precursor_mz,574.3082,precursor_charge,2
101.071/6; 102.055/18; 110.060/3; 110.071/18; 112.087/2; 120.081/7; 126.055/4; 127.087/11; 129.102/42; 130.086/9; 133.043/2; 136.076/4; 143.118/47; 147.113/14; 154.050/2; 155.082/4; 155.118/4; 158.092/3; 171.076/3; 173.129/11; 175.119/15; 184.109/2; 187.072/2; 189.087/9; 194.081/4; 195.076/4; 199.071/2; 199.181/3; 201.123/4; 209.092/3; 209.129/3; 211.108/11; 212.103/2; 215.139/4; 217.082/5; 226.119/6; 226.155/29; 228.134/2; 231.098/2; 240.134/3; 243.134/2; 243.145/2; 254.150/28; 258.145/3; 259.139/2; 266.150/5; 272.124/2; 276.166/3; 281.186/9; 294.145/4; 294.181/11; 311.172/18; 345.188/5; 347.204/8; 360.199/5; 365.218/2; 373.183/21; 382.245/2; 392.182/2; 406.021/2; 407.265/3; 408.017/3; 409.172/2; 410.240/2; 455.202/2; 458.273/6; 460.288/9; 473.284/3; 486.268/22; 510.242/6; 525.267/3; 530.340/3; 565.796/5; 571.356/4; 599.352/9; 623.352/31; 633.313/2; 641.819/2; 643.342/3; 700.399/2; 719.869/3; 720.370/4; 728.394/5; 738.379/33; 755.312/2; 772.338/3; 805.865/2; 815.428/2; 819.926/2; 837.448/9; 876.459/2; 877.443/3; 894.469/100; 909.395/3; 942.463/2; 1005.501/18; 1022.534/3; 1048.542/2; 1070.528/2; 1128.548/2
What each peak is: [(175.119, "y1 +R"), (276.166, "y2 +T"), (347.204, "y3 +A"), (460.288, "y4 +L"), (623.352, "y5 +Y"), (738.379, "y6 +D"), (837.448, "y7 +V"), (894.469, "y8 +G"), (1022.534, "y9 +Q"), (254.150, "b2 +[Delta:H(2)C(2)]-VQ"), (311.172, "b3 +G"), (410.240, "b4 +V"), (525.267, "b5 +D"), (158.092, "y1-17"), (259.139, "y2-17"), (720.370, "y6-18"), (876.459, "y8-18"), (877.443, "y8-17"), (1005.501, "y9-17"), (294.145, "b3-17"), (226.155, "a2"), (382.245, "a4"), (565.796, "precursor-17^2"), (272.124, "int(GVD)"), (392.182, "int(DYL)"), (101.071, "imm Q"), (112.087, "imm R-17"), (136.076, "imm Y")]
Sequence: [Delta:H(2)C(2)]-VQGVDYLATR [0.85]
Mods: an acetaldehyde adduct on the N-terminus
Monoisotopic mass: 1146.6033 Da
Precursor error: -1.3 ppm
Cleavages seen: 9 of 9
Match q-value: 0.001
From protein: Inter alpha-trypsin inhibitor, heavy chain 4 (Itih4, A6X935)
Location: 911-920
Measured neutral mass: 1146.602 Da
Residues the ladder does not order: none

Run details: The sample is from Mus musculus. Sample conditions: material: blood plasma. The digestion used trypsin. Acquired with HCD fragmentation.